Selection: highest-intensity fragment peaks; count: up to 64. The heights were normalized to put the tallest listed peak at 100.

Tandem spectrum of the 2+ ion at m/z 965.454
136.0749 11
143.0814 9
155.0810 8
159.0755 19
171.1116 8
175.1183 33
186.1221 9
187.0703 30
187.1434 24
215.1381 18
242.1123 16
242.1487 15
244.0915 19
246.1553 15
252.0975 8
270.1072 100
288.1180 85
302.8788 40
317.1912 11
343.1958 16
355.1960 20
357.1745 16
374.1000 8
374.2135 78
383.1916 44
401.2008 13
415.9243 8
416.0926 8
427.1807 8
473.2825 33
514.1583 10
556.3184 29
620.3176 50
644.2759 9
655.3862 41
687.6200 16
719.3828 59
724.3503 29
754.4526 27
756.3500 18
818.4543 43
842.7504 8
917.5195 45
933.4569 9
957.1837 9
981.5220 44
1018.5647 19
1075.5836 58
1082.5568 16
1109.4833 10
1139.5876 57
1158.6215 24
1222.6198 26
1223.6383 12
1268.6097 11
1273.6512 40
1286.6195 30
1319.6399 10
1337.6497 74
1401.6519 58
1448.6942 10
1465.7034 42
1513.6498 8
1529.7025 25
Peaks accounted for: y1 +R at 175.1183 | y2 +A at 246.1553 | y3 +A at 317.1912 | y4 +G at 374.2135 | y5 +V at 473.2825 | y6 +M(+15.99) at 620.3176 | y7 +V at 719.3828 | y8 +V at 818.4543 | y9 +Y at 981.5220 | y10 +T at 1082.5568 | y11 +G at 1139.5876 | y12 +M(+15.99) at 1286.6195 | y13 +D at 1401.6519 | y14 +Q at 1529.7025 | b2 +DA at 187.0703 | b3 +T at 288.1180 | b4 +L at 401.2008 | y6-CH4SO at 556.3184 | y7-CH4SO at 655.3862 | y8-CH4SO at 754.4526 | y9-CH4SO at 917.5195 | y10-CH4SO at 1018.5647 | y11-CH4SO at 1075.5836 | y12-CH4SO at 1222.6198 | y12-H2O at 1268.6097 | y13-CH4SO at 1337.6497 | y14-CH4SO at 1465.7034 | y14-H2O^2 at 756.3500 | b3-H2O at 270.1072 | b4-H2O at 383.1916 | a2 at 159.0755 | prec-CH4SO^2 at 933.4569 | AA internal at 143.0814 | TL-CO internal at 187.1434 | TL internal at 215.1381 | LQ internal at 242.1487 | QD internal at 244.0915 | TLQ internal at 343.1958 | LQD internal at 357.1745 | imm(Y) at 136.0749
Interpretation: DATLQDM(+15.99)GTYVVM(+15.99)VGAAR (prob. 99%)
Formula: C80H132N22O29S2; Calculated monoisotopic mass: 1928.8972 Da; Matched intensity: 80%; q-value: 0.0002; Protein: Titin (Ttn, A2ASS6); Residues whose order the peaks leave open: D1-A2

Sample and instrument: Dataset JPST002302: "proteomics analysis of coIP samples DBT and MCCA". The sample material stems from Mus musculus. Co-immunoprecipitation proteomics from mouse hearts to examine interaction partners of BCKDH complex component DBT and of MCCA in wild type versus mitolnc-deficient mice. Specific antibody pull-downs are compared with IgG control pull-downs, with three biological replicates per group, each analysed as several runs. Experimental condition: genotype: wild type; treatment: anti-MCCA antibody pull-down. Protein cleavage by trypsin. Fragment spectra were generated by HCD and measured on Q Exactive.